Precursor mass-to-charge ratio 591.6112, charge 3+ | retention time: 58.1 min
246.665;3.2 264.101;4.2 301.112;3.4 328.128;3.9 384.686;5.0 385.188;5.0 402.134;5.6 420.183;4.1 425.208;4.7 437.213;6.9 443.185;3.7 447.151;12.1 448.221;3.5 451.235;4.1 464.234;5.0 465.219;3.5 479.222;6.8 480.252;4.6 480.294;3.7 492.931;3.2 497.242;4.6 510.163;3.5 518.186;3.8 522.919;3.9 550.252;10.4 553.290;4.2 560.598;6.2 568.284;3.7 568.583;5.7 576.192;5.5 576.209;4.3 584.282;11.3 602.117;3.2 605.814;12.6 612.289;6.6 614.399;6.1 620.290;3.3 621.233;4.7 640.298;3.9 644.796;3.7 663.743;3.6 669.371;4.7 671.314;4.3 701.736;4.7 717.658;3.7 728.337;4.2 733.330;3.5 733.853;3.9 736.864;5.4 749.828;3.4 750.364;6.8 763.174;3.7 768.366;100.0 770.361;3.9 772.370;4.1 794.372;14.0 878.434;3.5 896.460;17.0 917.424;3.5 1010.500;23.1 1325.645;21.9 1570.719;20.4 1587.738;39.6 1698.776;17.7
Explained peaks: 437.21 y3 +FDR | 584.28 y4 +F | 671.31 y5 +S | 768.37 y6 +P | 384.69 y6++ | 896.46 y7 +K | 1010.50 y8 +N | 605.81 y10++ +SL | 1325.65 y11 +D | 736.86 y12++ +F | 1587.74 y13 +D | 794.37 y13++ | 301.11 b3 +GQD | 420.18 y3-NH3 | 497.24 y8-NH3++ | 553.29 y9-H2O++ | 1570.72 y13-NH3 | 1698.78 y14-NH3 | 385.19 y6++ isotope
Peptide call: GQDFDSLNKPSFFDR (99%)
Bond coverage: 10 of 14
Protein match: Collagen alpha-2(VI) chain (LOC113110823, A0A6P6QBN7)
Location: 995-1009
Neutral mass: 1771.812 Da

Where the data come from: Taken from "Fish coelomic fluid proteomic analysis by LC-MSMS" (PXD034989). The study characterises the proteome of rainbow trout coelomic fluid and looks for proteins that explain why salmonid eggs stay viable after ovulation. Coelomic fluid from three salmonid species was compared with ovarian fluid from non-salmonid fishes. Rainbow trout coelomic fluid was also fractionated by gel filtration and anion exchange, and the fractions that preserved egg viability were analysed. The protease used was trypsin. Measurements were performed with timsTOF Pro as the instrument.